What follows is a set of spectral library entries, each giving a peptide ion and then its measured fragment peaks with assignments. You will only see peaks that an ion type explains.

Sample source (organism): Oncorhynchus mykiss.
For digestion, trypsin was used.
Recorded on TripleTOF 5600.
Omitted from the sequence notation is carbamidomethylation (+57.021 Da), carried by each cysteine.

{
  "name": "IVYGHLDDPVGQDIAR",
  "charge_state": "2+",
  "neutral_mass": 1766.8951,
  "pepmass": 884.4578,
  "MZ": [359.242, 457.246, 497.238, 758.411, 778.389, 838.451, 855.481, 952.477, 970.513, 1085.513, 1109.580, 1198.635, 1335.672, 1392.674],
  "ab": [22, 13, 6, 10, 13, 10, 100, 6, 10, 29, 6, 23, 10, 16],
  "ion": ["y3", "y4-17", "int(PVGQD)", "y7", "y14^2", "y8-17", "y8", "y9-18", "y9", "y10", "b10", "y11", "y12", "y13"]
}
Probability: 0.99

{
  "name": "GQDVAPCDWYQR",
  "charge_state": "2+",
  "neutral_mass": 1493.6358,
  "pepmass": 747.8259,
  "MZ": [258.091, 301.115, 372.194, 400.184, 453.205, 471.224, 652.328, 767.355, 850.325, 927.391, 1024.430, 1095.485, 1194.519, 1309.576],
  "ab": [4, 22, 12, 6, 8, 7, 16, 14, 4, 5, 100, 33, 4, 12],
  "ion": ["int(PC)", "b3", "a4", "b4", "b5-18", "b5", "y4", "y5", "int(PCDWYQ)", "y6", "y7", "y8", "y9", "y10"]
}
Probability: 0.99

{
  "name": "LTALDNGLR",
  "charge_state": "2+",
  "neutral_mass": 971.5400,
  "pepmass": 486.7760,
  "MZ": [215.140, 268.167, 271.172, 286.181, 430.227, 459.270, 574.291, 687.377, 758.418, 859.468],
  "ab": [12, 16, 3, 5, 5, 18, 23, 26, 100, 34],
  "ion": ["b2", "b3-18", "y2-17", "b3", "y8^2", "y4", "y5", "y6", "y7", "y8"]
}
Probability: 0.99